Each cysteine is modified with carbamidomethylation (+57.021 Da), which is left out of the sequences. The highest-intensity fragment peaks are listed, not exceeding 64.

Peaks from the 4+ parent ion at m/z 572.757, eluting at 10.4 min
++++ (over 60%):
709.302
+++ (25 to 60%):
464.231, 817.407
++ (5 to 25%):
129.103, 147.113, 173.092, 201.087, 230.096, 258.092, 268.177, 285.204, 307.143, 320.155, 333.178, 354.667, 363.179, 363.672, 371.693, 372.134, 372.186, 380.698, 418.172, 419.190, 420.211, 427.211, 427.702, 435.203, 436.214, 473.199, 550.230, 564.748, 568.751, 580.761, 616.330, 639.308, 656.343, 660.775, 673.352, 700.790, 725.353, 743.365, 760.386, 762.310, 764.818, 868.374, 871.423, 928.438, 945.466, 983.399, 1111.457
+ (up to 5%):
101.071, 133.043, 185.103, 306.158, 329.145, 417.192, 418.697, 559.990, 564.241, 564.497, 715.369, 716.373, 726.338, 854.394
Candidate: KRPCNSQPCNQRPDDQCK
ID confidence: 99%
Not ruled out: n/a
Chemical formula: C88H146N34O32S3
Calculated mass: 2287.0005 Da
Matched intensity: 54%
Bonds covered: 10 of 17
Source protein: ADAMTS-like protein 4 (Adamtsl4, Q80T21)
Residues: 979-996
Taxon: Mus musculus
Precursor neutral mass: 2286.999 Da
Order taken from the database: K1-R2, P3-S6, N10-R12, P13-D14
Explained peaks:
  147.11 y1
  307.14 y2
  435.20 y3
  550.23 y4
  762.31 y6
  580.76 y9++
  660.78 y10++
  709.30 y11++
  473.20 y11+++
  285.20 b2
  743.37 b6
  372.19 b6++
  871.42 b7
  436.21 b7++
  129.10 y1-H2O
  417.19 y3-H2O
  418.17 y3-NH3
  700.79 y11-NH3++
  764.82 y12-NH3++
  268.18 b2-NH3
  639.31 b5-NH3
  320.16 b5-NH3++
  725.35 b6-H2O
  726.34 b6-NH3
  363.18 b6-H2O++
  363.67 b6-NH3++
  854.39 b7-NH3
  427.21 b7-H2O++
  427.70 b7-NH3++
  715.37 a6
  230.10 int. PC-CO
  258.09 int. PC
  372.13 int. PCN
  101.07 immonium Q
  133.04 immonium C(cam)

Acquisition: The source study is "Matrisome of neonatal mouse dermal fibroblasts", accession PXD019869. The sample comes from Mus musculus. Sample conditions: material: extracellular matrix deposited by neonatal dermal fibroblasts; genotype: Spag17 heterozygous; extract: decellularized matrix, urea solubilized, deglycosylated, Lys-C/trypsin digest. The proteins had been digested by trypsin. Mass spectrometer: LTQ Orbitrap Velos.